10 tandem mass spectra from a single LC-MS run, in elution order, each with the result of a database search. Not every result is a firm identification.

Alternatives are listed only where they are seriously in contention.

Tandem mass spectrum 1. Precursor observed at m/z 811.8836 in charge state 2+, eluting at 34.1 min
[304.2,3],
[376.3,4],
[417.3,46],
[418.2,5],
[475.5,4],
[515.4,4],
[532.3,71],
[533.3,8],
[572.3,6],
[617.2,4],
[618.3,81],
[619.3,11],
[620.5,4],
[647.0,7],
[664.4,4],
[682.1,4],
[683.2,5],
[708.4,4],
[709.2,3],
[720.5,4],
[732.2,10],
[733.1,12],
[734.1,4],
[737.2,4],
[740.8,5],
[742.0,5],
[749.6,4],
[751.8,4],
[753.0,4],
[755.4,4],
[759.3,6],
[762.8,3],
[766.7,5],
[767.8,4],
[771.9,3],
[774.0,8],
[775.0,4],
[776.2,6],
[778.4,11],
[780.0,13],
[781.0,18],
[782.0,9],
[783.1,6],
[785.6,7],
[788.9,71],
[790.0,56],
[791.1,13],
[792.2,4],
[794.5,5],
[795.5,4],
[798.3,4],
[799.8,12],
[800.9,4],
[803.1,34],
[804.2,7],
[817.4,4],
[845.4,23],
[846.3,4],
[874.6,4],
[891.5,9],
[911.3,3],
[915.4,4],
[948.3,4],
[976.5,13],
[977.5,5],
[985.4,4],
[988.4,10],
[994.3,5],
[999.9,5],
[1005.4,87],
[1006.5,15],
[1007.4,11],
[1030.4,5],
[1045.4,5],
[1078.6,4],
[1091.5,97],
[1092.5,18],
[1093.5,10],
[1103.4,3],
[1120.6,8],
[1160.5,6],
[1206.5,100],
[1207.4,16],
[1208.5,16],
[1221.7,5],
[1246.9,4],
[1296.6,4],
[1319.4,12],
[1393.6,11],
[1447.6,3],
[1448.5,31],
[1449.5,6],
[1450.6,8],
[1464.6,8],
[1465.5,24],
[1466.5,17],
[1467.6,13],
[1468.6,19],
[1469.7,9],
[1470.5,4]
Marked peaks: 304.2 y2 +ER | 417.3 y3 +I | 532.3 y4 +D | 778.4 y6 +MD | 891.5 y7 +L | 1005.4 y8 +N | 1120.6 y9 +D | 618.3 b4 | 732.2 b5 +N | 845.4 b6 +L | 976.5 b7 +M | 1091.5 b8 +D | 1206.5 b9 +D | 1448.5 b11 +IE | 988.4 y8-NH3 | 1103.4 y9-NH3 | 817.4 a6 | 803.1 precursor-H2O^2 | 418.2 y3 13C | 533.3 y4 13C | 619.3 b4 13C | 846.3 b6 13C | 977.5 b7 13C | 1006.5 y8 13C | 1092.5 b8 13C | 1207.4 b9 13C | 1449.5 b11 13C
First choice: [TMT6plex]-GS[Formyl]TDNLMDDIER (80%) or [TMT6plex]-GST[Formyl]DNLMDDIER (10%)

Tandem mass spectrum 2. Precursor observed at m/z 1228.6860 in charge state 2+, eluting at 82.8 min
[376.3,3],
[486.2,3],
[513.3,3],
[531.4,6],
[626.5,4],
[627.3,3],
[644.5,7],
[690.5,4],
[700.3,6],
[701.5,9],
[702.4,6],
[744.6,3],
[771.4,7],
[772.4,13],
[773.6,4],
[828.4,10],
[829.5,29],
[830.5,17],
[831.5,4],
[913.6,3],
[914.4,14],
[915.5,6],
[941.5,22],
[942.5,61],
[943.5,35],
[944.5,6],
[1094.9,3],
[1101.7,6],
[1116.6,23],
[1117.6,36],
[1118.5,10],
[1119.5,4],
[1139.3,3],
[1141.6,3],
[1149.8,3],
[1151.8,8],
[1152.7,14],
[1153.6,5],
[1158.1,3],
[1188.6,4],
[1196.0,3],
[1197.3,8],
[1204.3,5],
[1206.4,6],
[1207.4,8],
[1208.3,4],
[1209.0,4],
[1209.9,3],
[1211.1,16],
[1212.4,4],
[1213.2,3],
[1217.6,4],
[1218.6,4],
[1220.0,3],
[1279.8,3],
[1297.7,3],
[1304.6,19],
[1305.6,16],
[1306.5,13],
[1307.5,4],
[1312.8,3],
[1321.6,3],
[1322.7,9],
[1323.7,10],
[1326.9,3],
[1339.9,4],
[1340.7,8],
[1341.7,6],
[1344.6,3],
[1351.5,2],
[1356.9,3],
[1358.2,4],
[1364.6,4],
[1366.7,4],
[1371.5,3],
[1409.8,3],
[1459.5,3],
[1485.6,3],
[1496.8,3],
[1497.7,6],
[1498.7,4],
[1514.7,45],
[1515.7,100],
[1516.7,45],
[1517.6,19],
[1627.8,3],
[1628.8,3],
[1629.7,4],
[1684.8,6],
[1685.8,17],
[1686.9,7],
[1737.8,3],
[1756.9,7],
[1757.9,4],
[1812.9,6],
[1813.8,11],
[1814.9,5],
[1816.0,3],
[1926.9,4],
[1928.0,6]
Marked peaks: 376.3 y1 +K[TMT6plex] | 690.5 y4 +TVN | 1116.6 y7 +PC[Nethylmaleimide]T | 1217.6 y8 +T | 1304.6 y9 +S | 1514.7 y11 +PI | 1627.8 y12 +L | 1812.9 y15 +GAG | 531.4 b3 +[TMT6plex]-Q[Deamidated]AT | 701.5 b5 +LG | 772.4 b6 +A | 829.5 b7 +G | 942.5 b8 +L | 1152.7 b10 +PI | 1340.7 b12 +ST | 1496.8 y11-H2O | 1497.7 y11-NH3 | 513.3 b3-H2O | 626.5 b4-H2O | 1322.7 b12-H2O | 1323.7 b12-NH3 | 914.4 a8 | 1312.8 a12 | 1409.8 a13 | 773.6 b6 13C | 830.5 b7 13C | 943.5 b8 13C | 1153.6 b10 13C | 1305.6 y9 13C | 1341.7 b12 13C | 1498.7 y11-NH3 13C | 1628.8 y12 13C
First choice: [TMT6plex]-Q[Deamidated]ATLGAGLPISTPC[Nethylmaleimide]TTVNK[TMT6plex] (95%)
Bonds covered: 11 of 18 | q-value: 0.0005 | Protein's organism: Mus musculus

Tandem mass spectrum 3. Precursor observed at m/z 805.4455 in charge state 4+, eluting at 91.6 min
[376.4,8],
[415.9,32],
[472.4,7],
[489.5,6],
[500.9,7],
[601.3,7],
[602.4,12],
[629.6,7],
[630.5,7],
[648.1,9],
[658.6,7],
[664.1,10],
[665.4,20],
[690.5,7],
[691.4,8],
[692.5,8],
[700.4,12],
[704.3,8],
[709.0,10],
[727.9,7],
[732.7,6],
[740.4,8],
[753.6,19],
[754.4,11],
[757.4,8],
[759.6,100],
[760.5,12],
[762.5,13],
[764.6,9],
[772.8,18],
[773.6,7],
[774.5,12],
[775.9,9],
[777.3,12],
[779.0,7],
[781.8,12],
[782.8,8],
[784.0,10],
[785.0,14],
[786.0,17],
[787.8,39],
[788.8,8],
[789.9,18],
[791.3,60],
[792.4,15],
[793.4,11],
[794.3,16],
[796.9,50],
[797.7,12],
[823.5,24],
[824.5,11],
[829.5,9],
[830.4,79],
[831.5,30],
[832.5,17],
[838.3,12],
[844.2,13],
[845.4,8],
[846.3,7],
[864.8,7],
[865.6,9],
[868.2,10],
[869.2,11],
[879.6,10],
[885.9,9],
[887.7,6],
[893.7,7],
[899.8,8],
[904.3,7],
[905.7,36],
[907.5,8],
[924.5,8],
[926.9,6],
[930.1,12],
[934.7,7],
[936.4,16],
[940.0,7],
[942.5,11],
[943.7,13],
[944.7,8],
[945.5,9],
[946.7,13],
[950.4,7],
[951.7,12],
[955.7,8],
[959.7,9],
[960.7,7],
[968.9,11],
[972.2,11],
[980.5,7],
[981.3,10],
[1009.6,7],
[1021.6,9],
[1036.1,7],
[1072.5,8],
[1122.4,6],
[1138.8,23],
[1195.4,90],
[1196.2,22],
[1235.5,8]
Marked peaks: 376.4 y1 +K[TMT6plex] | 830.4 y5 | 787.8 y10^2 | 838.3 y11^2 +T | 945.5 y13^2 +SQ | 981.3 y14^2 +A | 759.6 y16^3 +EW | 629.6 b4 | 829.5 b6 +SI | 1072.5 b8 +NE | 709.0 b11^2 +WAS | 823.5 b13^2 +QT | 1195.4 b18^2 | 943.7 y6 or b7 | 1138.8 y16^2 or b17^2 | 831.5 y5 13C
First choice: [TMT6plex]-SALQSINEWASQTTDGK[TMT6plex]LPEVT[Formyl]K[TMT6plex] (85%)
Bonds covered: 11 of 22 | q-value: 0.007 | Protein's organism: Mus musculus

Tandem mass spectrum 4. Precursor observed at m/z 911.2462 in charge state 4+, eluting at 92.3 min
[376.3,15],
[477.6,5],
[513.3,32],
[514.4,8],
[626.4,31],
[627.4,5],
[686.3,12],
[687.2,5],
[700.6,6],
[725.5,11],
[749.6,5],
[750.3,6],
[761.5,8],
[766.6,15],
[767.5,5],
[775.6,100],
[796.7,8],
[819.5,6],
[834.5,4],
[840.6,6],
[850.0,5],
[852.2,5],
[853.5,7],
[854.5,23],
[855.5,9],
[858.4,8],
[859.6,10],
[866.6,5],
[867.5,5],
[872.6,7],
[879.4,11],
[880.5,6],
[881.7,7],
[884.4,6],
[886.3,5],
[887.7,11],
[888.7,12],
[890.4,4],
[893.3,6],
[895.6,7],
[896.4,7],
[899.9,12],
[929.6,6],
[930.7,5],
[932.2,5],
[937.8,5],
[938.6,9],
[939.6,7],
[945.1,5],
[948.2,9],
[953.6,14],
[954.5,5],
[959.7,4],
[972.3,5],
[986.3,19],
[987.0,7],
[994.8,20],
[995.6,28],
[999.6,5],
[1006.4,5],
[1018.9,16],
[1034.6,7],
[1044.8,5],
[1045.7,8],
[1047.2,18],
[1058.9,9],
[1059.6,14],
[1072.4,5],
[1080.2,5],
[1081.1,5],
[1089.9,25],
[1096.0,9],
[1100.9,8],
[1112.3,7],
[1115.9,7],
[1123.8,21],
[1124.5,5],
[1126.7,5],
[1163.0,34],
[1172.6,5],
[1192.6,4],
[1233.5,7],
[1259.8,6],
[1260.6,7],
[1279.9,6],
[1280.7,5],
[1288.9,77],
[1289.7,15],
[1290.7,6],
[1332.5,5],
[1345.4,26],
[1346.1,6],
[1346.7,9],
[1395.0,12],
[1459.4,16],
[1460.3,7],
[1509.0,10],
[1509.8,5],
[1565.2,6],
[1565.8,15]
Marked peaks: 376.3 y1 +K[TMT6plex] | 513.3 y2 +H | 626.4 y3 +L | 725.5 y4 +V | 854.5 y5 +E | 953.6 y6 +V | 1047.2 y17^2 | 1100.9 y25^3 | 686.3 b3 +[TMT6plex]-IC[Nethylmaleimide]D | 1034.6 b6 +FSN | 1192.6 b8 +AS | 775.6 b9^2 +K[TMT6plex] | 938.6 b12^2 +PQT | 994.8 b13^2 +I | 1058.9 b14^2 +Q | 1288.9 b19^2 | 1345.4 b20^2 +I | 1395.0 b21^2 +V | 1459.4 b22^2 +E | 1509.0 b23^2 +V | 1089.9 b25^3 +LH | 986.3 y23^3 or b13-H2O^2 | 1123.8 y8 or b15^2 | 514.4 y2 13C | 627.4 y3 13C | 687.2 b3 13C | 855.5 y5 13C | 954.5 y6 13C
First choice: [TMT6plex]-IC[Nethylmaleimide]DFSNASK[TMT6plex]PQTIQES[Formyl]TGGIVEVLHK[TMT6plex] (50%) or [TMT6plex]-IC[Nethylmaleimide]DFSNASK[TMT6plex]PQTIQEST[Formyl]GGIVEVLHK[TMT6plex] (30%)

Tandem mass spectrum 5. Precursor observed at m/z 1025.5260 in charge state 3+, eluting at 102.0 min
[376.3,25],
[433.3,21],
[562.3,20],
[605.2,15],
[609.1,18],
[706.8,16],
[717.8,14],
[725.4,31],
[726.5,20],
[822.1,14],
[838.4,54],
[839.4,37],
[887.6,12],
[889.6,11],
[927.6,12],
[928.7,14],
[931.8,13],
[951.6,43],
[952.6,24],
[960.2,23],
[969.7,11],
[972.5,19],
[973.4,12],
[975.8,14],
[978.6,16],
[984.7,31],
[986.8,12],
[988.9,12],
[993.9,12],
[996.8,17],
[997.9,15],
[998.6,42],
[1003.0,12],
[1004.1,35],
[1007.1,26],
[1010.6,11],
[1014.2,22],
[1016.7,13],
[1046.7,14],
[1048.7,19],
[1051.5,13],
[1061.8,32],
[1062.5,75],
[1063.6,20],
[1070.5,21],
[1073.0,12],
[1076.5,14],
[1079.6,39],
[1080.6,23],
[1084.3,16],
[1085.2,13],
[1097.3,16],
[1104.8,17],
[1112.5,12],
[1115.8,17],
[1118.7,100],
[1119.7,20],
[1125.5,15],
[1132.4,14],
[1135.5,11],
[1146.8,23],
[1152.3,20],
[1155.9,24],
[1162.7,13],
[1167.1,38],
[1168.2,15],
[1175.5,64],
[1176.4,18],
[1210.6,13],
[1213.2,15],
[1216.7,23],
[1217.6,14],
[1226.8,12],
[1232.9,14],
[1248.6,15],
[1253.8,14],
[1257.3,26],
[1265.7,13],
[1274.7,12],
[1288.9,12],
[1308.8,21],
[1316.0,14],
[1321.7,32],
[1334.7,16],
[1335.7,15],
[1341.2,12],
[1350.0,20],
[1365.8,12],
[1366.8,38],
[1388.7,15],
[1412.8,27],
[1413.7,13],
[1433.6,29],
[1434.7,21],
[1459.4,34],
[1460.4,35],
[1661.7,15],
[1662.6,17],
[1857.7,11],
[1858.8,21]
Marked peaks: 376.3 y1 +K[TMT6plex] | 433.3 y2 +G | 562.3 y3 +E | 725.4 y4 +Y | 838.4 y5 +L | 951.6 y6 +I | 1079.6 y7 +Q | 1216.7 y8 +H | 609.1 y8^2 | 1412.8 y10 +PV | 1135.5 y16^2 | 605.2 b3 +[TMT6plex]-EVF | 978.6 b8 | 1858.8 b14 | 998.6 b15^2 +H | 1062.5 b16^2 +Q | 1175.5 b18^2 +IL | 1257.3 b19^2 +Y | 1321.7 b20^2 +E | 1341.2 b21-H2O^2 | 839.4 y5 13C | 952.6 y6 13C | 1080.6 y7 13C | 1217.6 y8 13C | 1413.7 y10 13C
First choice: [TMT6plex]-EVFGSGTAC[Nethylmaleimide]Q[Deamidated]VC[Nethylmaleimide]PVHQILYEGK[TMT6plex] (70%) or [TMT6plex]-EVFGSGTAC[Nethylmaleimide]QVC[Nethylmaleimide]PVHQILYEGK[TMT6plex] selected as M+1 (25%)
Protein's organism: Mus musculus

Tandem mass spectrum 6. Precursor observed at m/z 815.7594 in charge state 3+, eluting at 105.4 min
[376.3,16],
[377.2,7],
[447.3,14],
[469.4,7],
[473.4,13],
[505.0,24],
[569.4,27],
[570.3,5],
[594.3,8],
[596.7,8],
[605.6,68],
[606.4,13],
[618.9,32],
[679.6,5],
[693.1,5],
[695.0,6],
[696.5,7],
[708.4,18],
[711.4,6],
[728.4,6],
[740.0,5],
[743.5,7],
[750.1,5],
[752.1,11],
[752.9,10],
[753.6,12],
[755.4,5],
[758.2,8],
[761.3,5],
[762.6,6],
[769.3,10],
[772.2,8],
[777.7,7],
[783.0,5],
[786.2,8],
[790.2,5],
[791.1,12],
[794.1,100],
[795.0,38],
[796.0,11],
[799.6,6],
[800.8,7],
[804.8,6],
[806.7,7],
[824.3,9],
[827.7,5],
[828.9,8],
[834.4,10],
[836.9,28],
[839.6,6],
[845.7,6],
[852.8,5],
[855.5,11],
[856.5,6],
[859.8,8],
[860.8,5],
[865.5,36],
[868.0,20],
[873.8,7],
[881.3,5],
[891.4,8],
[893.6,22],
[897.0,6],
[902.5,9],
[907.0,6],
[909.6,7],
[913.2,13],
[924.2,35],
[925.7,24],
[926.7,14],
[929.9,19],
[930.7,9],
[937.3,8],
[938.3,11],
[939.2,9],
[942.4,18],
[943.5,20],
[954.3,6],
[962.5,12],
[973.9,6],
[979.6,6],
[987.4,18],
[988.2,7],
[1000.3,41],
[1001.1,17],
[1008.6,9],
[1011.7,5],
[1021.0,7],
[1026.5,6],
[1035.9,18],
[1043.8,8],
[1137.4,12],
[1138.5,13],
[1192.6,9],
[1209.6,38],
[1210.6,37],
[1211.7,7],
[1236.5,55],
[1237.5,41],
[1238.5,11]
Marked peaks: 376.3 y1 +K[TMT6plex] | 447.3 y2 +A | 594.3 y3 +F | 708.4 y4 +N | 855.5 y5 +F | 942.4 y6 +S | 1209.6 y9 +PGL | 605.6 y9^2 | 824.3 b6 | 937.3 b7 +L | 1137.4 b9 +AE | 569.4 b9^2 | 1236.5 b10 +V | 618.9 b10^2 | 1000.3 b17^2 | 1192.6 y9-NH3 | 856.5 y5 13C | 1237.5 b10 13C
First choice: [TMT6plex]-SMM[Oxidation]N[Deamidated]GGLAEVPGLSFNFAK[TMT6plex] (50%) or [TMT6plex]-SM[Oxidation]MN[Deamidated]GGLAEVPGLSFNFAK[TMT6plex] (45%)
Protein's organism: Mus musculus

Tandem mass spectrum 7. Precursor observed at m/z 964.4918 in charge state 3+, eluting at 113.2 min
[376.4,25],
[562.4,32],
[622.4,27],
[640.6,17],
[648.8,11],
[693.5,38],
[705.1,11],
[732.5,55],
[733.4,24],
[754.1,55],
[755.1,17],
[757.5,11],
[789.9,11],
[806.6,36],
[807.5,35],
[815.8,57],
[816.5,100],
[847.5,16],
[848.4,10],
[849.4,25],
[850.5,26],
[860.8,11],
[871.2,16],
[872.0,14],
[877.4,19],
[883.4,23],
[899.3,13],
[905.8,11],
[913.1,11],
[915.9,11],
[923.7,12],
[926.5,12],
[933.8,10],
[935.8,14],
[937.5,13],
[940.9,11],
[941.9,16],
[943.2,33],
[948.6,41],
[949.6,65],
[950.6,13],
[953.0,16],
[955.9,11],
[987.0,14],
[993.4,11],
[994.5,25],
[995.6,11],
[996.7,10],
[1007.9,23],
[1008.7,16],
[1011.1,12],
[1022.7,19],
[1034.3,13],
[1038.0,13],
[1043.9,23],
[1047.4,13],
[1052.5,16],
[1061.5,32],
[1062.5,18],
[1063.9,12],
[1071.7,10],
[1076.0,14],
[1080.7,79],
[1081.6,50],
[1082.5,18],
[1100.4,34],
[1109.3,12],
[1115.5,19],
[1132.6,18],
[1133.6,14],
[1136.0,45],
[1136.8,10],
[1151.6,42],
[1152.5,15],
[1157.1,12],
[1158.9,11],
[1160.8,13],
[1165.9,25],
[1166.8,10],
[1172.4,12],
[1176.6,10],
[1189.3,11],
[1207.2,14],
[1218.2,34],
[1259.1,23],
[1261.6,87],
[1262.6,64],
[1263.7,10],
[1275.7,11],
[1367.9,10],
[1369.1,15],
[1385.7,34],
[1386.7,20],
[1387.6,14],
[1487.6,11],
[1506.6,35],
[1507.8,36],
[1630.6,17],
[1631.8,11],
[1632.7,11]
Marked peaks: 376.4 y1 +K[TMT6plex] | 562.4 y2 +W | 732.5 y4 +GI | 847.5 y5 +D | 994.5 y6 +F | 1630.6 y12 | 815.8 y12^2 | 915.9 y14^2 +AE | 849.4 b5 | 948.6 b6 +V | 1061.5 b7 +I | 1132.6 b8 +A | 1261.6 b9 +E | 1487.6 b11 +PE | 905.8 b14^2 +GT[Formyl]H | 949.6 b15^2 +S | 1080.7 b17^2 +FD | 1109.3 b18^2 +G | 1165.9 b19^2 +I | 733.4 y4 13C | 848.4 y5 13C | 995.6 y6 13C | 1062.5 b7 13C | 1133.6 b8 13C | 1262.6 b9 13C | 1631.8 y12 13C
First choice: [TMT6plex]-IDFEDVIAEPEGT[Formyl]HSFDGIWK[TMT6plex] (85%)
Bonds covered: 13 of 20 | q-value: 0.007 | Protein's organism: Mus musculus

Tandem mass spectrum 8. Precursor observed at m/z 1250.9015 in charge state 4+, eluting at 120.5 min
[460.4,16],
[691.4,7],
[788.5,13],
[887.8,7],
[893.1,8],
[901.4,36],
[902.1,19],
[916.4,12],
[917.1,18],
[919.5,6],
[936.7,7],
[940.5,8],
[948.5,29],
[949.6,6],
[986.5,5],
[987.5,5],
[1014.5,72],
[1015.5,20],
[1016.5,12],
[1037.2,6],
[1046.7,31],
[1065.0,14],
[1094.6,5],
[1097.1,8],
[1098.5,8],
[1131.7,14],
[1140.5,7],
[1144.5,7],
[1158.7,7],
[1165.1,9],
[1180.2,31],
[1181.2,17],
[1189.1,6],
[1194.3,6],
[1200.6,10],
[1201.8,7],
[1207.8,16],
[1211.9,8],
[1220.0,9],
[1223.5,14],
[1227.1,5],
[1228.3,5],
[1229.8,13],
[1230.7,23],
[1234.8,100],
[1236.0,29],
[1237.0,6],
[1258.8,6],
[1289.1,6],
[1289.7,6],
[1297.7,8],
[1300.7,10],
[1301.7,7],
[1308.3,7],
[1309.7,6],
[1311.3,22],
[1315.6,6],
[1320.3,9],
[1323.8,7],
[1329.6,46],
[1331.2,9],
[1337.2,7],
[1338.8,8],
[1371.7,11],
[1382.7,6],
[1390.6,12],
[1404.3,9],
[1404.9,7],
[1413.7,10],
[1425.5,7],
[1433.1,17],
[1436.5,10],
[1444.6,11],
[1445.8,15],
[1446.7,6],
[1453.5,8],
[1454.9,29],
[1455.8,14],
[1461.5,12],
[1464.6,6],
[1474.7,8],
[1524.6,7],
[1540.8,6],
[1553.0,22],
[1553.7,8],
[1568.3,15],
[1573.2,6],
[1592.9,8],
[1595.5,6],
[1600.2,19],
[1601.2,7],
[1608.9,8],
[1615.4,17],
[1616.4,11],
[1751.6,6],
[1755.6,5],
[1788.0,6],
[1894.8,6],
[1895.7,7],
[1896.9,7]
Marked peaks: 919.5 y4 | 460.4 y4^2 | 948.5 y12^2 | 1046.7 y14^2 +PV | 1097.1 y15^2 +T | 1436.5 y20^2 | 1600.2 y23^2 +PET | 1329.6 y28^3 | 788.5 b5 | 901.4 b6 +L | 1014.5 b7 +L | 1444.6 b11 | 1065.0 b15^2 | 1180.2 b17^2 +MV | 1311.3 b19^2 +MM | 1404.3 b20^2 +W | 1289.7 y7-H2O | 1094.6 b8-NH3 | 1445.8 b21-H2O^2 | 1454.9 y8 or b21^2 | 1553.0 b23^2 or y34^3 | 1015.5 b7 13C
First choice: [TMT6plex]-NSNENLLPGYLK[TMT6plex]PETMVMMWTPVPNTEM[Oxidation]SWDK[TMT6plex]EGK[TMT6plex] selected as M+1 (75%) or [TMT6plex]-NSNENLLPGYLK[TMT6plex]PETMVMMWTPVP[Oxidation]NTEMSWDK[TMT6plex]EGK[TMT6plex] selected as M+1 (10%)
Protein's organism: Mus musculus

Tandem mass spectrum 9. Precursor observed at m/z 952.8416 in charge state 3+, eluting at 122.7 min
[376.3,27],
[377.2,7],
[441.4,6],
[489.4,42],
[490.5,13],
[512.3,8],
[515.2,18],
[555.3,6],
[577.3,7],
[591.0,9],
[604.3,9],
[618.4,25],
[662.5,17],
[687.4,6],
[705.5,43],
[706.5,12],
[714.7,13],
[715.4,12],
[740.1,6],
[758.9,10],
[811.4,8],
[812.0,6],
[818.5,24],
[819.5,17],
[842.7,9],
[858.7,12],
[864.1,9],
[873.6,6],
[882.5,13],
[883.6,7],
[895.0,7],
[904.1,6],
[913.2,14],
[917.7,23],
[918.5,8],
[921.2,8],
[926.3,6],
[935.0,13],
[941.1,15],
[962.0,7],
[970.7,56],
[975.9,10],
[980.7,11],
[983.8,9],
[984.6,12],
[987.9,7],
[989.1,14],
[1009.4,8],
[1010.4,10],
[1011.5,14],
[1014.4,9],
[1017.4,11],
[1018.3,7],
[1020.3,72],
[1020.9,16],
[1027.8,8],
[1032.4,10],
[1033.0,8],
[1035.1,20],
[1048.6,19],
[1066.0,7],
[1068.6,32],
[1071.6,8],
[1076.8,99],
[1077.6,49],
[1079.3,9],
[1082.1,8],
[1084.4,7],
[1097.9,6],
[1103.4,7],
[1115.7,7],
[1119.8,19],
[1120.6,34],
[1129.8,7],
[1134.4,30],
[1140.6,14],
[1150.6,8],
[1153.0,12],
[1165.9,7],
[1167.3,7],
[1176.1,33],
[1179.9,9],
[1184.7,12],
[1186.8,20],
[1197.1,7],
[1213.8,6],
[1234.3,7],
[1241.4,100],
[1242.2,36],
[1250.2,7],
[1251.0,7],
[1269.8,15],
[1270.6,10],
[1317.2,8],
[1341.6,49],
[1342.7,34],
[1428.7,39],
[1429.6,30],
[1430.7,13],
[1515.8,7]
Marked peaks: 376.3 y1 +K[TMT6plex] | 489.4 y2 +L | 618.4 y3 +E | 705.5 y4 +S | 818.5 y5 +L | 917.7 y6 +V | 1515.8 y12 | 758.9 y12^2 | 895.0 y15^2 +TTA | 515.2 b3 +[TMT6plex]-GEV | 1068.6 b7 | 1270.6 b9 +TT | 1341.6 b10 +A | 935.0 b15^2 | 970.7 b16^2 +A | 1020.3 b17^2 +V | 1076.8 b18^2 +L | 1184.7 b20^2 +SE | 1241.4 b21^2 +L | 687.4 y4-H2O | 1428.7 b11 or y11 | 377.2 y1 13C | 490.5 y2 13C | 706.5 y4 13C | 918.5 y6 13C | 1342.7 b10 13C
First choice: [TMT6plex]-GEVPC[Nethylmaleimide]T[Formyl]VTTASPLDDAVLSELK[TMT6plex] (60%) or [TMT6plex]-GEVPC[Nethylmaleimide]TVTT[Formyl]ASPLDDAVLSELK[TMT6plex] (15%) or [TMT6plex]-GEVPC[Nethylmaleimide]TVT[Formyl]TASPLDDAVLSELK[TMT6plex] (10%)
Protein's organism: Mus musculus

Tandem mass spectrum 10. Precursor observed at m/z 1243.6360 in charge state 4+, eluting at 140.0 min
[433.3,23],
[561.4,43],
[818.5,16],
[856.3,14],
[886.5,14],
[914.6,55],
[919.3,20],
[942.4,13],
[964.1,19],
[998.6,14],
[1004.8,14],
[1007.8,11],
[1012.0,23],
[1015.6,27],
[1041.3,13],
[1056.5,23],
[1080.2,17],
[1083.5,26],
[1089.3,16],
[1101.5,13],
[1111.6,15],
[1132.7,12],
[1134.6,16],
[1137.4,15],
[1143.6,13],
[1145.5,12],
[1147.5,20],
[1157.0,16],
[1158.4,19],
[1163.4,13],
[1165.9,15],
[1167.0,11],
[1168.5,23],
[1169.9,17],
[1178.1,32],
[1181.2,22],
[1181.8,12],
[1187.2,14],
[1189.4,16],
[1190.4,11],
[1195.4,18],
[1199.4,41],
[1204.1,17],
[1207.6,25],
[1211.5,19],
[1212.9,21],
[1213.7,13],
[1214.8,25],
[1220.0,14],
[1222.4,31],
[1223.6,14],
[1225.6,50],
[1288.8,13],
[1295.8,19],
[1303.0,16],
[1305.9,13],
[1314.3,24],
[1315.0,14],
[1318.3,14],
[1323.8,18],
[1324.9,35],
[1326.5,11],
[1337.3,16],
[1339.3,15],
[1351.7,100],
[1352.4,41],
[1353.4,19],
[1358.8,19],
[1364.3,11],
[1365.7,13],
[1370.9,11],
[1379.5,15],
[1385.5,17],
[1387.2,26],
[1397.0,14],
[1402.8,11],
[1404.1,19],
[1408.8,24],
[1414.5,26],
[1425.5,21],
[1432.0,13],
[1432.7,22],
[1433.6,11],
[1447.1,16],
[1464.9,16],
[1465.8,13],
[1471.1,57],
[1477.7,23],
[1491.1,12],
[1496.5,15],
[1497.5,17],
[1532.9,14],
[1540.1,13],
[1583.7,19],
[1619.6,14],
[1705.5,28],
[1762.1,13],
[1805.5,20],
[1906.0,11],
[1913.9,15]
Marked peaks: 561.4 y3 +GQK[TMT6plex] | 818.5 y6 +SAV | 1324.9 y21^2 | 886.5 b6 | 1147.5 b9 +GFG | 1447.1 b21^2 | 1583.7 b24^2 +VSS | 1705.5 b26^2 +DQ | 1762.1 b27^2 +L | 1805.5 b28^2 +S | 1015.6 y8-NH3
First choice: [TMT6plex]-EELPSTGFGVTQ[Deamidated]ETEFC[Nethylmaleimide]IPDK[TMT6plex]VSSDQLSSENLTSAVGQK[TMT6plex] (35%) or [TMT6plex]-EELPSTGFGVTQETEFC[Nethylmaleimide]IPDK[TMT6plex]VSSDQLSSENLTSAVGQK[TMT6plex] selected as M+1 (25%) or [TMT6plex]-EELPSTGFGVTQETEFC[Nethylmaleimide]IPDK[TMT6plex]VSSDQ[Deamidated]LSSENLTSAVGQK[TMT6plex] (10%)

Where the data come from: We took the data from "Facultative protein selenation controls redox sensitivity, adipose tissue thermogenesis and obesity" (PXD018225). Derived from Mus musculus. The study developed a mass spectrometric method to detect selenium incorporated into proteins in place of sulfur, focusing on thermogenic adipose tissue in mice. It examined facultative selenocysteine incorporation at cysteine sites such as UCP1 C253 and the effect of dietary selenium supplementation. Digestion of the proteins employed trypsin. Acquisition: CID on LTQ Orbitrap Velos. Fragment tolerance: 0.5 m/z.